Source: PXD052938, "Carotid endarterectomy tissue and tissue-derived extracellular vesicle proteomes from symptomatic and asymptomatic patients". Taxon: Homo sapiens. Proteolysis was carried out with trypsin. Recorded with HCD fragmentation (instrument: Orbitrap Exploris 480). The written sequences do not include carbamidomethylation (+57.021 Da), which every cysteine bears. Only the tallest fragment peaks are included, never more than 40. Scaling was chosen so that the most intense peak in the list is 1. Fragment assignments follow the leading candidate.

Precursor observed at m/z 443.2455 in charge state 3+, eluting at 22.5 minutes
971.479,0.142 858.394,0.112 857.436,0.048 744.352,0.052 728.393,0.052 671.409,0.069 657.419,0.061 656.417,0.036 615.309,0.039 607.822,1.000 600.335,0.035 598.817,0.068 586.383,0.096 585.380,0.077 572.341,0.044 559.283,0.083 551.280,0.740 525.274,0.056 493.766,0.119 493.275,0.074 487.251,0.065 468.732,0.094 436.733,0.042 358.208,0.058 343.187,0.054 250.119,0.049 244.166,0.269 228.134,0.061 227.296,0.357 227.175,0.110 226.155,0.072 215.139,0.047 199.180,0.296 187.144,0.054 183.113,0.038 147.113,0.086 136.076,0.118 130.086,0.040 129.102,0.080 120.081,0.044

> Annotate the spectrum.
147.11 y1 +K
244.17 y2 +P
358.21 y3 +N
487.25 y4 +E
600.34 y5 +L
493.77 y8++ +RET
551.28 y9++ +D
607.82 y10++ +L
227.18 b2 +LL
728.39 b6
129.10 y1-H2O
130.09 y1-NH3
226.16 y2-H2O
598.82 y10-H2O++
199.18 a2
187.14 internal TL-CO
215.14 internal TL

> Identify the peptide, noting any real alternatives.
LLDRETLENPK (almost certain)

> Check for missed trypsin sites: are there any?
1, located after R4.

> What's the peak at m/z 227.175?
The peak at m/z 227.175 is assigned to b2, which represents the first 2 residues (LL), charge 1+.